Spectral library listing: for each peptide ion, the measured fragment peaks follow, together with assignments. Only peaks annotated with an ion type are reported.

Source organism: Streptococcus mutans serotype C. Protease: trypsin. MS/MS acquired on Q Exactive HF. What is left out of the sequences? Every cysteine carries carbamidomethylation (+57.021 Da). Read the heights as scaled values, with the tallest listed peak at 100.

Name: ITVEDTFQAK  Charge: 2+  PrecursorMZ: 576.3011
'84.0448','2' "E-H2O immonium"
'84.0814','5' "K-NH3 immonium"
'86.0970','100' "L/I immonium"
'101.0715','5' "Q immonium"
'102.0553','2' "E immonium"
'120.0811','6' "F immonium"
'129.1022','10' "y_1-H2O"
'130.0862','2' "y_1-NH3"
'147.1128','5' "y_1"
'187.1440','51' "a_2"
'197.1284','30' "b_2-H2O"
'201.1233','19' "y_2-NH3"
'215.1389','29' "b_2"
'218.1498','9' "y_2"
'229.1179','7' "int. VE"
'249.1244','2' "int. TF"
'276.1342','6' "int. FQ"
'296.1966','11' "b_3-H2O"
'328.1976','7' "y_3-H2O"
'329.1815','9' "y_3-NH3"
'344.1440','2' "int. VED"
'346.2080','13' "y_3"
'377.1819','4' "int. TFQ"
'445.1918','5' "int. TVED"
'492.2102','3' "int. DTFQ"
'493.2784','10' "y_4"
'594.3246','22' "y_5"
'709.3511','33' "y_6"
'820.3843','10' "y_7-H2O"
'838.3931','54' "y_7"
'920.4423','2' "y_8-NH3"
'937.4621','48' "y_8"
'1020.5060','3' "y_9-H2O"
'1038.5098','26' "y_9"
Conf.: secure, 99%

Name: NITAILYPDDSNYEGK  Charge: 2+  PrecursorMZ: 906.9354
'129.1021','31' "y_1-H2O"
'130.0859','5' "y_1-NH3"
'147.1123','6' "y_1"
'173.0918','8' "int. TA"
'200.1389','44' "a_2"
'204.1338','22' "y_2"
'228.1338','44' "b_2"
'268.1648','5' "int. ITA-H2O"
'286.1756','13' "int. ITA"
'311.1704','28' "b_3-H2O"
'315.1649','3' "y_3-H2O"
'328.1148','5' "int. PDD"
'329.1800','11' "b_3"
'382.2063','43' "b_4-H2O"
'399.2601','7' "int. ITAI"
'400.2165','28' "b_4"
'485.3041','3' "a_5"
'513.3002','19' "b_5"
'529.1862','3' "int. PDDSN"
'609.3593','5' "b_6-NH3"
'610.2809','5' "y_5"
'626.3821','7' "b_6"
'692.2496','8' "int. PDDSNY"
'697.3113','15' "y_6"
'812.3373','13' "y_7"
'1006.4084','9' "y_9-H2O"
'1007.3904','6' "y_9-NH3"
'1024.4189','100' "y_9"
'1187.4807','47' "y_10"
'1300.5713','25' "y_11"
'1413.6610','10' "y_12"
'1484.6681','7' "y_13"
Conf.: secure, 99%

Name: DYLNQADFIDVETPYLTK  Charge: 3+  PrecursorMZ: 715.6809
'187.1071','38' "int. DV-CO"
'187.1430','10' "int. LT-CO"
'200.1030','21' "int. QA"
'201.1226','22' "int. ID-CO"
'215.1026','13' "int. DV"
'215.1381','24' "int. LT"
'228.1336','10' "int. LN"
'229.1178','15' "int. ID"
'233.1278','13' "int. PY-CO"
'243.1082','13' "int. NQ"
'248.1598','24' "y_2"
'251.1015','100' "a_2"
'261.1225','37' "int. PY"
'263.1028','8' "int. DF"
'279.0968','61' "b_2"
'361.2446','24' "y_3"
'374.2104','9' "int. PYL"
'429.1748','14' "int. NQAD"
'491.2144','8' "int. DFID"
'506.2198','8' "b_4"
'603.3447','9' "y_5-H2O"
'621.3606','90' "y_5"
'634.2833','11' "b_5"
'687.3113','10' "b_6-H2O"
'705.3202','14' "b_6"
'722.4033','60' "y_6"
'820.3387','12' "b_7"
'851.4551','62' "y_7"
'950.5194','12' "y_8"
'967.4155','11' "b_8"
'1047.5282','28' "y_9-H2O"
'1065.5490','74' "y_9"
Conf.: secure, 99%

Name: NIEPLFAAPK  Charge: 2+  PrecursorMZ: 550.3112
'84.0449','2' "E-H2O immonium"
'84.0813','3' "K-NH3 immonium"
'86.0969','31' "L/I immonium"
'87.0558','3' "a_1"
'102.0552','5' "E immonium"
'120.0810','3' "F immonium"
'129.1019','3' "y_1-H2O"
'141.1021','7' "int. AP-CO"
'147.1127','3' "y_1"
'169.0968','2' "int. AP"
'183.1491','6' "int. PL-CO"
'200.1391','100' "a_2"
'211.1076','7' "b_2-NH3"
'211.1432','7' "int. PL"
'215.1389','2' "int. IE-CO"
'226.1547','4' "y_2-H2O"
'228.1339','28' "b_2"
'243.1329','2' "int. IE"
'244.1653','22' "y_2"
'315.2020','10' "y_3"
'332.1967','2' "int. LFA"
'339.1647','1' "b_3-H2O"
'340.1496','3' "b_3-NH3"
'357.1759','8' "b_3"
'358.2126','7' "int. PLF"
'372.2246','4' "y_7 2+"
'386.2395','9' "y_4"
'429.2493','12' "int. PLFA"
'487.2559','2' "int. EPLF"
'500.2862','14' "int. PLFAA"
'533.3077','9' "y_5"
'646.3906','4' "y_6"
'743.4445','35' "y_7"
'854.4755','9' "y_8-H2O"
'872.4861','16' "y_8"
Conf.: secure, 99%